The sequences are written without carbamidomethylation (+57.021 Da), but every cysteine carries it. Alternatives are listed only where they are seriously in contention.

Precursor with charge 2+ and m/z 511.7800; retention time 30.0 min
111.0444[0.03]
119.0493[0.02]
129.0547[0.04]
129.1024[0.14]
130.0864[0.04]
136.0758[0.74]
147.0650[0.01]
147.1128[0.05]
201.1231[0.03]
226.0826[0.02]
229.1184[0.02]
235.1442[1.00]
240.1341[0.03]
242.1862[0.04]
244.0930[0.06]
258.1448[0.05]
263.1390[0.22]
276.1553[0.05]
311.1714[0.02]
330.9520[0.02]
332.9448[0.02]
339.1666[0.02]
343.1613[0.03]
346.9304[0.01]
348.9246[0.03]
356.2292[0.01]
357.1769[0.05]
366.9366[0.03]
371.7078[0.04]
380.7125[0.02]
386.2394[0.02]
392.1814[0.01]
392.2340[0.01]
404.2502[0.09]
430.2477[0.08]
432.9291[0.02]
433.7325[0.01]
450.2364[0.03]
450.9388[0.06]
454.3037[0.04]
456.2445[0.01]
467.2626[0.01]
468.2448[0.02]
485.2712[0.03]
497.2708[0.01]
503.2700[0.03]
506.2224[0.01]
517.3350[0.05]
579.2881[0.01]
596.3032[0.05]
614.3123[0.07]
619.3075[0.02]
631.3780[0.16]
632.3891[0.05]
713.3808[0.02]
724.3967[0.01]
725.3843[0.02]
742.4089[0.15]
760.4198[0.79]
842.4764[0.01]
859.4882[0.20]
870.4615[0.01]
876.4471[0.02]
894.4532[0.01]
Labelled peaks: 147.1128 = y1 +K; 276.1553 = y2 +E; 404.2502 = y3 +K; 517.3350 = y4 +L; 631.3780 = y5 +N; 760.4198 = y6 +E; 380.7125 = y6^2+; 859.4882 = y7 +V; 430.2477 = y7^2+; 263.1390 = b2 +YV; 392.1814 = b3 +E; 506.2224 = b4 +N; 619.3075 = b5 +L; 876.4471 = b7 +KE; 129.1024 = y1-H2O; 130.0864 = y1-NH3; 258.1448 = y2-H2O; 386.2394 = y3-H2O; 742.4089 = y6-H2O; 371.7078 = y6-H2O^2+; 235.1442 = a2; 503.2700 = precursor-NH3^2+; 201.1231 = int. VE-CO; 226.0826 = int. EN-H2O; 229.1184 = int. VE; 242.1862 = int. LK; 244.0930 = int. EN; 339.1666 = int. ENL-H2O; 343.1613 = int. VEN; 356.2292 = int. NLK; 357.1769 = int. ENL; 456.2445 = int. VENL; 485.2712 = int. ENLK; 136.0758 = Imm-Y
Candidate sequences:
1. YVENLKEK 0.99
Modified residues: none
Formula: C46H75N11O15
Theoretical neutral mass: 1021.5444 Da
Mass error: +1.0 ppm
Backbone bonds with an ion: 7 of 7
From protein: Outer dynein arm-docking complex subunit 4 (ODAD4, Q96NG3)
Organism: Homo sapiens
Residues whose order the peaks leave open: none

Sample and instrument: organism=Homo sapiens. Fragmentation was carried out by HCD.